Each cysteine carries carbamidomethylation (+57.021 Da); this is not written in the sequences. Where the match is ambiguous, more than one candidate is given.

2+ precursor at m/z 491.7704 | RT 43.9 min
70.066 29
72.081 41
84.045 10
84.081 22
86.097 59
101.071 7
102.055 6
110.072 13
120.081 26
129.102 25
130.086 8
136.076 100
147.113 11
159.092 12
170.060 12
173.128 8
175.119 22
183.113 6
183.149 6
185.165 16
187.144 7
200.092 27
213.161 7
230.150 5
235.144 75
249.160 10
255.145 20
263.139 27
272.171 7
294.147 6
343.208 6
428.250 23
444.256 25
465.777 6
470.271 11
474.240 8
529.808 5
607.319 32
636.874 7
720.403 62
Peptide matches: {"YVLYTAPR": "99%"}
Elemental formula: C47H71N11O12; Calculated mass: 981.5284 Da; Precursor error: -2.2 ppm; Bond coverage: 6 of 7; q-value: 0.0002; Organism: Dreissena polymorpha
Fragment matches: y(1) at 175.12, y(2) at 272.17, y(3) at 343.21, y(4) at 444.26, y(5) at 607.32, y(6) at 720.40, b(2) at 263.14, y(2)-NH3 at 255.15, a(2) at 235.14, internal VL-CO at 185.17, internal VL at 213.16, immonium P at 70.07, immonium V at 72.08, immonium L/I at 86.10, immonium Y at 136.08

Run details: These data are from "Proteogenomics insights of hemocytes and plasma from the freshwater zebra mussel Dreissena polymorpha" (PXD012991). Material from Dreissena polymorpha was analysed. Proteins were proteolysed with trypsin. Instrument | Q Exactive.